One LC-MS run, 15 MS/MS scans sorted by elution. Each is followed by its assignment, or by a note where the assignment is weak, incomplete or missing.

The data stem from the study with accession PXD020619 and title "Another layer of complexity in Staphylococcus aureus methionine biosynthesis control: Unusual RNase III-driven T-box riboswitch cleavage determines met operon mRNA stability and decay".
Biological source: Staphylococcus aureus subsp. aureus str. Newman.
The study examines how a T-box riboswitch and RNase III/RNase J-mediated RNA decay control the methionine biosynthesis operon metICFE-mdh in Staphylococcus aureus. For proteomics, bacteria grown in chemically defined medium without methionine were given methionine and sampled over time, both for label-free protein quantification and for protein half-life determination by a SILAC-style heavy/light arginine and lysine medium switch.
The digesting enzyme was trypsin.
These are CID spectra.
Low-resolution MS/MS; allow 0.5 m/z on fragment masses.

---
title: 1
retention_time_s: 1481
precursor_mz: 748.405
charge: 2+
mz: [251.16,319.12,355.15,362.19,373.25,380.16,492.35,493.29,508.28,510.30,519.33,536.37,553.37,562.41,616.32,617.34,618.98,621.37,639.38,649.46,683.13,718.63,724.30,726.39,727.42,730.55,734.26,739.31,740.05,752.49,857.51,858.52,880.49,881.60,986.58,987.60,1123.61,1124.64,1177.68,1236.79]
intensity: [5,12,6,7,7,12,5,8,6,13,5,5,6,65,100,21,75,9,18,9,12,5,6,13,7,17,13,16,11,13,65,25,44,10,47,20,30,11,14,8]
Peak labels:
m/z 319.12: y3
m/z 519.33: y5
m/z 616.32: y6
m/z 857.51: y8
m/z 986.58: y9
m/z 1123.61: y10
m/z 562.41: y10²⁺
m/z 1236.79: y11
m/z 618.98: y11²⁺
m/z 683.13: y12²⁺
m/z 373.25: b3
m/z 510.30: b4
m/z 639.38: b5
m/z 752.49: b6
m/z 880.49: b7
m/z 1177.68: b10
m/z 726.39: y7-H2O
m/z 553.37: y10-H2O²⁺
m/z 355.15: b3-H2O
m/z 492.35: b4-H2O
m/z 493.29: b4-NH3
m/z 621.37: b5-H2O
m/z 739.31: p-H2O²⁺
m/z 617.34: y6 M+1
m/z 858.52: y8 M+1
m/z 881.60: b7 M+1
m/z 987.60: y9 M+1
m/z 1124.64: y10 M+1
Sequences that fit: {"MKLHELKPAEGSR": "99%"}
Matched intensity: 87%; Bonds covered: 9 of 12; Protein match: Large ribosomal subunit protein uL15 (rplO, A6QJ73)

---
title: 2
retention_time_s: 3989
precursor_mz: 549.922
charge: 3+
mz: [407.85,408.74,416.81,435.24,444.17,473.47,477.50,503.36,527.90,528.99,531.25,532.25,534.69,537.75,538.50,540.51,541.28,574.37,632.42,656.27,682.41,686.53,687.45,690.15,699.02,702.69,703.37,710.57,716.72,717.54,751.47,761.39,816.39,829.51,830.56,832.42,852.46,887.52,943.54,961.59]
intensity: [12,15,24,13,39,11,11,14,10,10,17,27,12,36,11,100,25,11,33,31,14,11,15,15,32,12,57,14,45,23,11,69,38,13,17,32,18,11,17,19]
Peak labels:
m/z 503.36: y4
m/z 632.42: y5
m/z 761.39: y6
m/z 832.42: y7
m/z 416.81: y7²⁺
m/z 473.47: y8²⁺
m/z 537.75: y9²⁺
m/z 574.37: b5
m/z 703.37: b6
m/z 816.39: b7
m/z 408.74: b7²⁺
m/z 887.52: b8
m/z 444.17: b8²⁺
m/z 687.45: b12²⁺
m/z 407.85: y7-H2O²⁺
m/z 435.24: b8-H2O²⁺
m/z 751.47: b13²⁺ or y13-H2O²⁺
Sequences that fit: {"QMQGEEIAEEDLQK": "90%"}
Matched intensity: 47%; Bonds covered: 7 of 13; Protein match: UPF0342 protein NWMN_1737 (NWMN_1737, A6QI27)

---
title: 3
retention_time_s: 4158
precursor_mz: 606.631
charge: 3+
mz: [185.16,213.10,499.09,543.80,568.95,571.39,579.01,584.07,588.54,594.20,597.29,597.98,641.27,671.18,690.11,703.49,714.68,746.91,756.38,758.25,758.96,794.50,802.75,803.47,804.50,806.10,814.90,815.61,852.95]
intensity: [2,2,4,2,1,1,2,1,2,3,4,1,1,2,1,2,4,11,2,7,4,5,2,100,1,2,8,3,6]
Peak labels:
m/z 756.38: y6
m/z 703.49: y12²⁺
m/z 746.91: y13²⁺
m/z 803.47: y14²⁺
m/z 852.95: y15²⁺
m/z 213.10: b2
m/z 794.50: y14-H2O²⁺
m/z 185.16: a2
Sequences that fit: {"IVISDKGDSFDYETTK": "90%"}
Matched intensity: 71%; Bonds covered: 5 of 15; Protein match: Serine-protein kinase RsbW (rsbW, A6QIR1)

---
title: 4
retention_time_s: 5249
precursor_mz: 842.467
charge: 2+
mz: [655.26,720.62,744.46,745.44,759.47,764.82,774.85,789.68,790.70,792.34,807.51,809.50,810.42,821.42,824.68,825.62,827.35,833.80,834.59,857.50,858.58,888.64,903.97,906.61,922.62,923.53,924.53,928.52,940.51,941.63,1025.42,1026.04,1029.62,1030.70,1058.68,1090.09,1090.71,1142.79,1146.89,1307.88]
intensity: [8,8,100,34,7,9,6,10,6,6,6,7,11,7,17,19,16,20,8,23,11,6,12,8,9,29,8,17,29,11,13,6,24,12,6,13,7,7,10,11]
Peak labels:
m/z 744.46: y6
m/z 857.50: y7
m/z 928.52: y8
m/z 1029.62: y9
m/z 1142.79: y10
m/z 655.26: b6
m/z 827.35: b8
m/z 940.51: b9
m/z 809.50: b8-H2O
m/z 810.42: b8-NH3
m/z 922.62: b9-H2O
m/z 923.53: b9-NH3
m/z 833.80: p-H2O²⁺
m/z 745.44: y6 M+1
m/z 858.58: y7 M+1
m/z 924.53: b9-NH3 M+1
m/z 941.63: b9 M+1
m/z 1030.70: y9 M+1
Sequences that fit: {"IINSNLTAIPITEER": "90%"}
Matched intensity: 65%; Bonds covered: 5 of 14; Protein match: LysR family regulatory protein (NWMN_0035, A0A0H3KD85)

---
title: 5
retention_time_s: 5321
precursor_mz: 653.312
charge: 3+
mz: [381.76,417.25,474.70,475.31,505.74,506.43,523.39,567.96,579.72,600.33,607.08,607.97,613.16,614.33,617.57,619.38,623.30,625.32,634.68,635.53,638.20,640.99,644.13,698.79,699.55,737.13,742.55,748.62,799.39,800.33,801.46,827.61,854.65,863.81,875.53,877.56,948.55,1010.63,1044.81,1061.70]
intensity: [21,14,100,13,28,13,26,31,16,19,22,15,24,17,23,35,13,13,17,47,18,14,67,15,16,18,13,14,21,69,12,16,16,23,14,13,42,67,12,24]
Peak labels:
m/z 600.33: y4
m/z 800.33: y6
m/z 1010.63: y8
m/z 505.74: y8²⁺
m/z 854.65: y14²⁺
m/z 381.76: b6²⁺
m/z 417.25: b7²⁺
m/z 948.55: b8
m/z 474.70: b8²⁺
m/z 523.39: b9²⁺
m/z 579.72: b10²⁺
m/z 623.30: b11²⁺
m/z 801.46: y6 M+1
Sequences that fit: {"HLEMHNADPISIDFYR": "99%"}
Matched intensity: 44%; Bonds covered: 8 of 15; Protein match: Haloacid dehalogenase-like hydrolase (NWMN_2221, A0A0H3KIF3)

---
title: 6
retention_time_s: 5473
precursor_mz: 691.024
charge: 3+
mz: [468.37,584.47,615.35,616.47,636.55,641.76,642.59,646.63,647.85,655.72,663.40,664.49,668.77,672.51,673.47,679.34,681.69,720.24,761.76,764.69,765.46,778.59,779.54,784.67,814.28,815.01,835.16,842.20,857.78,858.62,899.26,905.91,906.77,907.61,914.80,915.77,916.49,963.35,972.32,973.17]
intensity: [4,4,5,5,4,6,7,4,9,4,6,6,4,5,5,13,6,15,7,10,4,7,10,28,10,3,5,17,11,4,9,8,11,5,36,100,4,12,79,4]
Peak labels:
m/z 720.24: y11²⁺
m/z 784.67: y12²⁺
m/z 842.20: y13²⁺
m/z 915.77: y14²⁺
m/z 972.32: y15²⁺
m/z 647.85: b10²⁺
m/z 835.16: b13²⁺
m/z 899.26: b14²⁺
m/z 615.35: b5-H2O
m/z 963.35: b15²⁺ or y15-H2O²⁺
Sequences that fit: {"KLFDEFRETQINFQQK": "99%"}
Matched intensity: 57%; Bonds covered: 8 of 15; Protein match: UPF0342 protein NWMN_1737 (NWMN_1737, A6QI27)

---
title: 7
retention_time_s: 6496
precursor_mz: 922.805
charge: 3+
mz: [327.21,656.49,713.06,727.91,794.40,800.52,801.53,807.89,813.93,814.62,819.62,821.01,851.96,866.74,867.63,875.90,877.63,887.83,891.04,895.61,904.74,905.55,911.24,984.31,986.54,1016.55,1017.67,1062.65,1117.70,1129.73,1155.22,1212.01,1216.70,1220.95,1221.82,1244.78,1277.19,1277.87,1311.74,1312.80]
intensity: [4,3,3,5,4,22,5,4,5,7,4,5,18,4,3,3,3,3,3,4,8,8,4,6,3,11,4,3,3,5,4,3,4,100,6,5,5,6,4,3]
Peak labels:
m/z 800.52: y8
m/z 1016.55: y10
m/z 1129.73: y11
m/z 1244.78: y12
m/z 727.91: y14²⁺
m/z 1220.95: y23²⁺
m/z 1277.19: y24²⁺
m/z 851.96: y24³⁺
m/z 327.21: b3
m/z 819.62: b15²⁺
m/z 801.53: y8 M+1
m/z 1017.67: y10 M+1
Sequences that fit: {"NVIPSDLTDKNDPIDITDPSGEVIAK": "90%"}
Matched intensity: 62%; Bonds covered: 7 of 25; Protein match: Serine-aspartate repeat-containing protein E (sdrE, O86489)

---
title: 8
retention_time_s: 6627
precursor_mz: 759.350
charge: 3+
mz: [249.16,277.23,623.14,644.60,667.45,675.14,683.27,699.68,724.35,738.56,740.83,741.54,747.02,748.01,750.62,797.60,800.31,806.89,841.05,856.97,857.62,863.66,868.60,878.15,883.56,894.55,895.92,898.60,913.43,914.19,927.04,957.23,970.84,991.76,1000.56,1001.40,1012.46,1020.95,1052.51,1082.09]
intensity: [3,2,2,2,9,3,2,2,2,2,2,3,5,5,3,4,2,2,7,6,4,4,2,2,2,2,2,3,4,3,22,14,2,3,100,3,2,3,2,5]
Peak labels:
m/z 748.01: y12²⁺
m/z 797.60: y13²⁺
m/z 841.05: y14²⁺
m/z 898.60: y15²⁺
m/z 927.04: y16²⁺
m/z 1000.56: y17²⁺
m/z 667.45: y17³⁺
m/z 1082.09: y18²⁺
m/z 277.23: b2
m/z 683.27: b6
m/z 1012.46: b9
m/z 249.16: a2
Sequences that fit: {"LYFGDSVETDEDISKEWSR": "99%"}
Matched intensity: 64%; Bonds covered: 8 of 18; Protein match: Oligopeptidase F (NWMN_0870, A0A0H3KBV6)

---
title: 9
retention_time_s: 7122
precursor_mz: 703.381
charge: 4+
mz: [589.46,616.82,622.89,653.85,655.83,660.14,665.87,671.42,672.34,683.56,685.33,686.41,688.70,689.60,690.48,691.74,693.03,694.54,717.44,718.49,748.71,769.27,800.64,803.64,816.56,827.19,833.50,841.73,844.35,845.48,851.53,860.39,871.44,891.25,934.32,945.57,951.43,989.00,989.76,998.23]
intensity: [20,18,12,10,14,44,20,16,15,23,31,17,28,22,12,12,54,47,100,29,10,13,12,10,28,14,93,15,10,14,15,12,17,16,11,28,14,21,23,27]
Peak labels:
m/z 685.33: b12²⁺
Sequences that fit: {"KVININLDMDGRIPINVWTGDSIAR": "45%"}

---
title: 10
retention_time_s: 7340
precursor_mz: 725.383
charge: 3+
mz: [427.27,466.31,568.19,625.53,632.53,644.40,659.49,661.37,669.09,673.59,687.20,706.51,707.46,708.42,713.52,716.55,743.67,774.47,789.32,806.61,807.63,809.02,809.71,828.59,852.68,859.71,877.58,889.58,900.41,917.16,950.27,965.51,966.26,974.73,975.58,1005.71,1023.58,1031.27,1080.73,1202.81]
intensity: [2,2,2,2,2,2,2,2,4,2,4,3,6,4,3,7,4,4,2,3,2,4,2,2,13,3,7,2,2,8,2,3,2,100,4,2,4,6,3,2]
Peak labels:
m/z 774.47: y6
m/z 743.67: y12²⁺
m/z 809.02: y13²⁺
m/z 852.68: y14²⁺
m/z 917.16: y15²⁺
m/z 974.73: y16²⁺
m/z 1031.27: y17²⁺
Sequences that fit: {"LIDESMLEDLKLTEQQIR": "99%"}
Matched intensity: 59%; Bonds covered: 7 of 17; Protein match: UPF0354 protein NWMN_1636 (NWMN_1636, A6QHS6)

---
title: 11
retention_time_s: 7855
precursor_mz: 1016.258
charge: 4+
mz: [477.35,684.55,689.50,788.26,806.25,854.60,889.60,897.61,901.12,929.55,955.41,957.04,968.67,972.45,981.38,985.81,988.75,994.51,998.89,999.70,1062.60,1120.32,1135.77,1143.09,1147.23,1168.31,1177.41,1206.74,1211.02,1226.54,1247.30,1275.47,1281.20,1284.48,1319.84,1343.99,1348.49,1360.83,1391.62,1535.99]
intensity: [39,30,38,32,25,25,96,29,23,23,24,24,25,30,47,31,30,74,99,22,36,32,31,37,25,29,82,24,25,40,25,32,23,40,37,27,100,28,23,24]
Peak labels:
m/z 889.60: y8
m/z 968.67: y18²⁺
m/z 1062.60: y20²⁺
m/z 1120.32: y21²⁺
m/z 1177.41: y22²⁺
m/z 1226.54: y23²⁺
m/z 1284.48: y24²⁺
m/z 1319.84: y25²⁺
m/z 1348.49: y26²⁺
m/z 1391.62: y27²⁺
m/z 854.60: b8
m/z 684.55: b13²⁺
m/z 806.25: b16²⁺
m/z 1143.09: b23²⁺
m/z 972.45: y9-H2O
Sequences that fit: {"NVKDNAIVLEAISGADVNDSTSAPVDDVDFTSEIGKDIK": "90%"}
Matched intensity: 44%; Bonds covered: 12 of 38; Protein match: Glutamyl-tRNA(Gln) amidotransferase subunit A (gatA, A6QIC8)

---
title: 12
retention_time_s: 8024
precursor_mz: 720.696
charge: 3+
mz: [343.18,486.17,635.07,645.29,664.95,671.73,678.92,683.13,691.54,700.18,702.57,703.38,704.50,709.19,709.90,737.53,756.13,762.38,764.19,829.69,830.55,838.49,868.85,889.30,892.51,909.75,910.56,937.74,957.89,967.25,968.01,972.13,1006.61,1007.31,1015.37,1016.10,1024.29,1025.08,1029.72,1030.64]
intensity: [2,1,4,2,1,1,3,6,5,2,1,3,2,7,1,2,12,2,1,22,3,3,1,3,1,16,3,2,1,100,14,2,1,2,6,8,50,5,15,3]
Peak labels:
m/z 838.49: y7
m/z 635.07: y11²⁺
m/z 691.54: y12²⁺
m/z 756.13: y13²⁺
m/z 909.75: y15²⁺
m/z 967.25: y16²⁺
m/z 1024.29: y17²⁺
m/z 703.38: b12-H2O²⁺
m/z 829.69: y14²⁺ or b14²⁺
Sequences that fit: {"INDC[Carbamidomethyl]FELLSMVTYADKLK": "99%"}
Matched intensity: 67%; Bonds covered: 7 of 17; Protein match: Transcriptional regulator SarA (sarA, A6QES8)

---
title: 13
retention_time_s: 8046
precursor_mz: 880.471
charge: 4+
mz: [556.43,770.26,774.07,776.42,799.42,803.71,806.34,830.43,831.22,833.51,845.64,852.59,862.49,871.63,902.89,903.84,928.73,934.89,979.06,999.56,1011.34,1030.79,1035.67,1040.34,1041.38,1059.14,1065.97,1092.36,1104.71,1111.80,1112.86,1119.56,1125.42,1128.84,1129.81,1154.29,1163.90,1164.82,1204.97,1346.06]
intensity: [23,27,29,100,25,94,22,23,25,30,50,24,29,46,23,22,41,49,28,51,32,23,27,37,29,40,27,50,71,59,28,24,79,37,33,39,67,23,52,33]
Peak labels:
m/z 830.43: y8
m/z 1111.80: y11
m/z 556.43: y11²⁺
m/z 1040.34: b18²⁺
m/z 1104.71: b19²⁺
m/z 1154.29: b20²⁺
m/z 1204.97: b21²⁺
m/z 803.71: b21³⁺
m/z 934.89: b25³⁺
m/z 1112.86: y11 M+1
Sequences that fit: {"KEYAIVNLDQLNKFEDGTEVTPALLVESGVVK": "90%"}
Matched intensity: 30%; Bonds covered: 6 of 31; Protein match: Large ribosomal subunit protein uL15 (rplO, A6QJ73)

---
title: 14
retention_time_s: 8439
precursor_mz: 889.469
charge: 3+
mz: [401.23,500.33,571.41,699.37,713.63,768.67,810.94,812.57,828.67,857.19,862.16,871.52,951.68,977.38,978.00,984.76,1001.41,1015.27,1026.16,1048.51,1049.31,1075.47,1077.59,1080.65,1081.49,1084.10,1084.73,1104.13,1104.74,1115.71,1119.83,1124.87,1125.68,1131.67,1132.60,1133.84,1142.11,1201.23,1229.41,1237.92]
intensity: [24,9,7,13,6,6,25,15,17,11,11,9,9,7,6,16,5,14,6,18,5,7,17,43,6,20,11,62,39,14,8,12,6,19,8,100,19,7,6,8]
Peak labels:
m/z 401.23: y3
m/z 500.33: y4
m/z 571.41: y5
m/z 699.37: y6
m/z 812.57: y7
m/z 1131.67: y10
m/z 713.63: b6
m/z 768.67: b13²⁺
m/z 984.76: b17²⁺
m/z 1048.51: b18²⁺
m/z 1084.10: b19²⁺
m/z 1133.84: b20²⁺
m/z 1124.87: b20-H2O²⁺
m/z 1132.60: y10 M+1
Sequences that fit: {"VKLEDQPQWINALGDFIQAVPER": "45%", "VKLEDQPQWLNALGDFIQAVPER": "45%"}
These differ only by I and L, which have the same mass.

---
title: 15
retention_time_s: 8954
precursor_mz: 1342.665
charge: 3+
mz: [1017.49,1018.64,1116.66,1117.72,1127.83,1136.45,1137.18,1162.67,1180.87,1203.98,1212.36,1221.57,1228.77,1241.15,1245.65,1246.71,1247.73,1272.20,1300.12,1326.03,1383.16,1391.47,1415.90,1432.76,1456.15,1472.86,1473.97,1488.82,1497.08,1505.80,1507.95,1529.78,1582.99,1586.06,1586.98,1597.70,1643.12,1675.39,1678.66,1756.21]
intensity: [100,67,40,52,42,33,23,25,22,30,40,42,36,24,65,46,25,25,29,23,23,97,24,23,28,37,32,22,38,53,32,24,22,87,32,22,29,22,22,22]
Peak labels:
m/z 1017.49: y8
m/z 1116.66: y9
m/z 1245.65: y10
m/z 1472.86: y12
m/z 1756.21: y15
m/z 1127.83: y19²⁺
m/z 1136.45: b20²⁺
m/z 1221.57: b22²⁺
m/z 1391.47: b25²⁺
m/z 1456.15: b26²⁺
m/z 1212.36: b22-H2O²⁺
m/z 1326.03: b24-H2O²⁺
m/z 1586.06: y27²⁺ or y13
m/z 1018.64: y8 M+1
m/z 1246.71: y10 M+1
m/z 1473.97: y12 M+1
Sequences that fit: {"TIEQAEALNNIMSELDRNIDAVINIEVPEEELMNR": "90%"}
Matched intensity: 54%; Bonds covered: 7 of 34; Protein match: Adenylate kinase (adk, P65201)